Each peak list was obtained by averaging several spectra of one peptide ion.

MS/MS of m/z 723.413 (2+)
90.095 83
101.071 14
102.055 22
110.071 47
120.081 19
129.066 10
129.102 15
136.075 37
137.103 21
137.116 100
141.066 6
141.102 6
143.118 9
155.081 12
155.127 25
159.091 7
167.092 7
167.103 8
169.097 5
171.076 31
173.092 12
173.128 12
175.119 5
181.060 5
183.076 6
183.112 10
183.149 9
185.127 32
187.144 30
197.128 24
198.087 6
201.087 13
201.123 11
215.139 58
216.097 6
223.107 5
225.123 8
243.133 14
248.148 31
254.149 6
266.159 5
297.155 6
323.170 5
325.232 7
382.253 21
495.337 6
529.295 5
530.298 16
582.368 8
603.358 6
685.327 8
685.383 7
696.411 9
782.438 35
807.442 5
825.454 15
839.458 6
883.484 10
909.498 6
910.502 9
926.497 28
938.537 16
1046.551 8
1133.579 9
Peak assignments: 155.127 -> y1 +K[+8.0142] | 325.232 -> y3 +GI | 382.253 -> y4 +G | 495.337 -> y5 +L | 582.368 -> y6 +S | 696.411 -> y7 +N | 825.454 -> y8 +E | 938.537 -> y9 +L | 243.133 -> b2 +EL | 137.116 -> y1-H2O | 807.442 -> y8-H2O | 225.123 -> b2-H2O | 603.358 -> b5-H2O | 1046.551 -> b9-H2O | 102.055 -> a1 | 215.139 -> a2
Rank 1: ELEK[+8.0142]LENSLGGIK[+8.0142] (99%)
Modifications: a heavy SILAC label on K4 and a heavy SILAC label on K13
Elemental formula: C50[13C]12H108N12[15N]4O22
Matched intensity: 31%

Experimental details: Organism of origin: Escherichia coli. Spectra were acquired by HCD fragmentation.